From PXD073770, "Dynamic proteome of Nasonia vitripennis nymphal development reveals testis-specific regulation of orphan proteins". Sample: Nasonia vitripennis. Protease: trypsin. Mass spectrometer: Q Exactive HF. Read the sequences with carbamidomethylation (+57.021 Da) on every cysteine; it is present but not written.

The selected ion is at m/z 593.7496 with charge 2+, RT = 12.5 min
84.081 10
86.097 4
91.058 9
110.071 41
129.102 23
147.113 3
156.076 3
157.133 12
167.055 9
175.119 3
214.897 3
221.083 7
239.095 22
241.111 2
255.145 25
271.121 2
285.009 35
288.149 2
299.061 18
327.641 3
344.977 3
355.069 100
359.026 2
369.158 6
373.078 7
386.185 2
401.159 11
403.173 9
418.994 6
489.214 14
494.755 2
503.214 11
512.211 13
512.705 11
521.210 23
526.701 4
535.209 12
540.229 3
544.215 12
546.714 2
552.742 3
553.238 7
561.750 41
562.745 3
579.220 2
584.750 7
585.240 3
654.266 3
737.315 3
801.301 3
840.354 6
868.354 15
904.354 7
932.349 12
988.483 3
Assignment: MRDHNM[Oxidation]MHV
Posterior probability: 99%
Calculated mass: 1185.4842 Da
Bond coverage: 7 of 8
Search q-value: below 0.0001
Stretches of unproven order: M1-R2
Assignments:
m/z 255.145: y2
m/z 386.185: y3
m/z 288.149: b2
m/z 403.173: b3
m/z 540.229: b4
m/z 654.266: b5
m/z 327.641: b5^2
m/z 801.301: b6
m/z 401.159: b6^2
m/z 932.349: b7
m/z 535.209: b8^2
m/z 271.121: b2-17
m/z 737.315: b6-64
m/z 868.354: b7-64
m/z 526.701: b8-17^2
m/z 904.354: a7
m/z 561.750: precursor-64^2
m/z 584.750: precursor-18^2
m/z 585.240: precursor-17^2
m/z 110.071: imm(H)